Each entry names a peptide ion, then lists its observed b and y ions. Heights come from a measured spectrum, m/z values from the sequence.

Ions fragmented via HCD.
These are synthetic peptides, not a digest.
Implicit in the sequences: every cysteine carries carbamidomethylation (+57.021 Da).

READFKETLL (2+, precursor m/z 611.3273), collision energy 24
245.186: 9 <y2>; 286.151: 1 <b2>; 346.234: 4 <y3>; 357.188: 2 <b3>; 374.193: 2 <b6++>; 438.714: 11 <b7++>; 472.215: 22 <b4>; 489.238: 35 <b8++>
545.780: 100 <b9++>; 619.283: 14 <b5>; 747.378: 11 <b6>; 750.440: 9 <y6>; 876.421: 12 <b7>; 977.469: 4 <b8>

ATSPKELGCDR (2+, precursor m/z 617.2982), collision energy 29
173.092: 7 <b2>; 175.119: 12 <y1>; 290.146: 1 <y2>; 439.213: 13 <y7++>; 450.177: 2 <y3>; 487.740: 100 <y8++>; 507.198: 21 <y4>; 531.256: 68 <y9++>
581.780: 12 <y10++>; 614.314: 6 <b6>; 620.282: 27 <y5>; 727.398: 4 <b7>; 749.325: 37 <y6>; 877.420: 12 <y7>; 974.472: 34 <y8>; 1059.478: 5 <b10>
1061.504: 12 <y9>

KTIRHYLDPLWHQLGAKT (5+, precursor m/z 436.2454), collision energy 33
120.066: 26 <y1>; 230.150: 5 <b2>; 248.160: 17 <y2>; 318.701: 23 <b5++>; 319.198: 11 <y3>; 343.194: 18 <b8+++>; 376.219: 15 <y4>; 377.714: 42 <y7++>
384.217: 8 <y10+++>; 400.232: 43 <b6++>; 456.774: 20 <b7++>; 460.254: 6 <y12+++>; 470.754: 43 <y8++>; 489.303: 8 <y5>; 499.335: 3 <b4>; 514.288: 100 <b8++>
527.296: 8 <y9++>; 562.814: 22 <b9++>; 575.822: 11 <y10++>; 601.334: 3 <b14+++>; 617.362: 12 <y6>; 619.356: 18 <b10++>; 636.394: 8 <b5>; 754.421: 12 <y7>
799.457: 5 <b6>; 940.500: 3 <y8>; 1027.568: 5 <b8>

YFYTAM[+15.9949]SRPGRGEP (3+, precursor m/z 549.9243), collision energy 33
116.071: 3 <y1>; 311.139: 13 <b2>; 428.225: 2 <y8++>; 501.743: 1 <y9++>; 537.261: 8 <y10++>; 587.785: 28 <y11++>; 612.310: 6 <y6>; 669.317: 100 <y12++>
742.851: 28 <y13++>

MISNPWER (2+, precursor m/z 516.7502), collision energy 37
175.119: 23 <y1>; 245.132: 13 <b2>; 294.150: 7 <y4++>; 304.162: 4 <y2>; 332.164: 3 <b3>; 490.241: 5 <y3>; 587.294: 41 <y4>; 701.337: 12 <y5>
788.369: 100 <y6>; 901.453: 13 <y7>